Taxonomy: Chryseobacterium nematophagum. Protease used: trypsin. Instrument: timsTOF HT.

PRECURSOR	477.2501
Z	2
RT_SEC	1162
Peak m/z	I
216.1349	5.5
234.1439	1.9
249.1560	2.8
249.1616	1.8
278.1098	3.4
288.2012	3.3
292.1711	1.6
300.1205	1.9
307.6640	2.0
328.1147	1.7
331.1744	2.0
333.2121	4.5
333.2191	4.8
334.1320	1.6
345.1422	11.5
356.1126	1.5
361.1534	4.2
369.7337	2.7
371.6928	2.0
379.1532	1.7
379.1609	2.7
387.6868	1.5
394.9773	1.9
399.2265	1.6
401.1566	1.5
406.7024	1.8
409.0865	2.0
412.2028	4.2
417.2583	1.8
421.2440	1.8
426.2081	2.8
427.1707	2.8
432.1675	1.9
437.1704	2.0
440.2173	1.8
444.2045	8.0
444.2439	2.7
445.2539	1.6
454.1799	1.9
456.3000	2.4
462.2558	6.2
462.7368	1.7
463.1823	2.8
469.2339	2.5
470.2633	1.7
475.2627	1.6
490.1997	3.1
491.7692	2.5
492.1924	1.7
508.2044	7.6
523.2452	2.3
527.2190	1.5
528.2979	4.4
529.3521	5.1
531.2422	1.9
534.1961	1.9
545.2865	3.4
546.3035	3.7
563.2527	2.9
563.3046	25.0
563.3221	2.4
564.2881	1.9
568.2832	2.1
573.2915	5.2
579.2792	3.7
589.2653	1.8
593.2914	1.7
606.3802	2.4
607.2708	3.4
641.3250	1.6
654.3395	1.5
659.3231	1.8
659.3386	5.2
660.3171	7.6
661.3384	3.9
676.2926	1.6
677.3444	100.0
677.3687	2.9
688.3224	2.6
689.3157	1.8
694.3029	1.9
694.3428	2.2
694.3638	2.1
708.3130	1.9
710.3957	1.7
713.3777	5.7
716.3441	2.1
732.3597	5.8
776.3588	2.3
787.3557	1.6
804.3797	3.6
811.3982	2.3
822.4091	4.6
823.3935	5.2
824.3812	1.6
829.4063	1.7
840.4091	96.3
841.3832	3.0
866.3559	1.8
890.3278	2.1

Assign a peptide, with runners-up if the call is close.
IYNTEVSK (99%)

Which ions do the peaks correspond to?
234.1439	y2
333.2121	y3
462.2558	y4
563.3046	y5
677.3444	y6
840.4091	y7
216.1349	y2-H2O
444.2439	y4-H2O
545.2865	y5-H2O
659.3386	y6-H2O
660.3171	y6-NH3
249.1616	a2
345.1422	int NTE
379.1609	int YNT
444.2045	int NTEV
508.2044	int YNTE

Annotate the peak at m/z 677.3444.
Identity of m/z 677.3444: y6 - the last 6 residues (NTEVSK), charge 1+.

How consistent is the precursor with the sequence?
Against the calculated m/z of 477.2506, the error is -1.0 ppm.